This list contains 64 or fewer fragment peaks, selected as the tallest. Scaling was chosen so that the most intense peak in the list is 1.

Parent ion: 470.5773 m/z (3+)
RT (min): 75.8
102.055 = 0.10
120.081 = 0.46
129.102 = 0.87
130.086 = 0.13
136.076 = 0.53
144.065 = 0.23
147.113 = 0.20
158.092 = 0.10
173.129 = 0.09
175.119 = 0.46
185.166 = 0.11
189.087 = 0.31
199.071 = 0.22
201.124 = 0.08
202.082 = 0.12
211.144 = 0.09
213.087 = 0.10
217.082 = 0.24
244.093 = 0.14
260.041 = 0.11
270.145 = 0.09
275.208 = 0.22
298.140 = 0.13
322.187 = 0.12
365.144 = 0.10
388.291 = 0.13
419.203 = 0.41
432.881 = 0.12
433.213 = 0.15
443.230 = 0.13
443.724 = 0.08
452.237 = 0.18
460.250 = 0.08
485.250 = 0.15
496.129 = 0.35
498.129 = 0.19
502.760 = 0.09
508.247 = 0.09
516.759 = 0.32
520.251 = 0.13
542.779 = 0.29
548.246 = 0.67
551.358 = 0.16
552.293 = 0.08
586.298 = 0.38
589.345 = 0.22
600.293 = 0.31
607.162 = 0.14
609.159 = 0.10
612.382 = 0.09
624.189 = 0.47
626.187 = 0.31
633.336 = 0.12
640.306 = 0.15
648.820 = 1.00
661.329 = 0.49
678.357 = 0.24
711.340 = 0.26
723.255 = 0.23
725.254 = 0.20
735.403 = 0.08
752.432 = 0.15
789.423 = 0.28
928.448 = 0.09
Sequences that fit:
1) LPDRLNDTYFR (99%)
Error: +0.1 ppm; Bond coverage: 8 of 10; Precursor neutral mass: 1408.710 Da
Fragment ions: imm(F) (120.08); imm(Y) (136.08); y1-NH3+ (158.09); y1+ (175.12); b2+ (211.14); y2+ (322.19); y10+++ (432.88); y10+++ M+1 (433.21); y3+ (485.25); y8++ (542.78); y4+ (586.30); y9++ (600.29); y10-NH3++ (640.31); y10++ (648.82); PDRLND internal (711.34); y7+ (928.45)

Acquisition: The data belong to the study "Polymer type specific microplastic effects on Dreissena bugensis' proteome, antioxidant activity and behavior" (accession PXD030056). Species: Dreissena rostriformis bugensis. Sample details: material: digestive gland. Proteolysis: trypsin. Note that the instrument was Q Exactive HF-X.